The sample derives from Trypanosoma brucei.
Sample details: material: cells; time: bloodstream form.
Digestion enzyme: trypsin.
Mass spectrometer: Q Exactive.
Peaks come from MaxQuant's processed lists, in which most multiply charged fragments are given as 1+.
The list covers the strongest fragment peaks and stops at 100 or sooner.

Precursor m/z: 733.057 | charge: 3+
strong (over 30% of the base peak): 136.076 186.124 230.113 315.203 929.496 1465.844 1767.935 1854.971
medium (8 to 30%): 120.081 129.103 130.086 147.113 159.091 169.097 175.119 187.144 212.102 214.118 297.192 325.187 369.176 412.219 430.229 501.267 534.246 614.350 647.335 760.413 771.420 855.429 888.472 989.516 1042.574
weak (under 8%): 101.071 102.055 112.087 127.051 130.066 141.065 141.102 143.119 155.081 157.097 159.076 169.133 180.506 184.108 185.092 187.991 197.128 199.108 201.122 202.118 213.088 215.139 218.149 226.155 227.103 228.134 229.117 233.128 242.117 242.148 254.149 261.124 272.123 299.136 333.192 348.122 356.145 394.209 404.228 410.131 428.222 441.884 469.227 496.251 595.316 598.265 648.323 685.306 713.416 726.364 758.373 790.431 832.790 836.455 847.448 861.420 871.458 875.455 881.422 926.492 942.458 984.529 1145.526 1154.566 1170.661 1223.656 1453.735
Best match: AGTLSPEELEKISEVIADPAK
Assignment confidence: 99%
Modified residues: none
Chemical formula: C96H161N23O35
Neutral mass: 2196.149 Da
Explained peaks: 147.113 y1; 218.149 y2; 315.203 y3; 501.267 y5; 614.350 y6; 713.416 y7; 929.496 y9; 1042.574 y10; 1170.661 y11; 771.420 y14 2+; 1854.971 y17; 984.529 y18 2+; 230.113 b3; 430.229 b5; 1767.935 b17; 129.103 y1-H2O; 130.086 y1-NH3; 201.122 y2-NH3; 297.192 y3-H2O; 212.102 b3-H2O; 325.187 b4-H2O; 412.219 b5-H2O; 875.455 b17-H2O 2+; 101.071 a2; 202.118 a3; 141.065 internal GT-H2O; 141.102 internal PA-CO; 157.097 internal SP-CO; 159.076 internal GT; 169.097 internal PA; 185.092 internal SP; 187.144 internal TL-CO; 197.128 internal TL-H2O; 199.108 internal PE-CO; 213.088 internal DP; 215.139 internal TL; 227.103 internal PE; 229.117 internal EV; 356.145 internal PEE; 469.227 internal PEEL; 726.364 internal PEELEK; 102.055 E immonium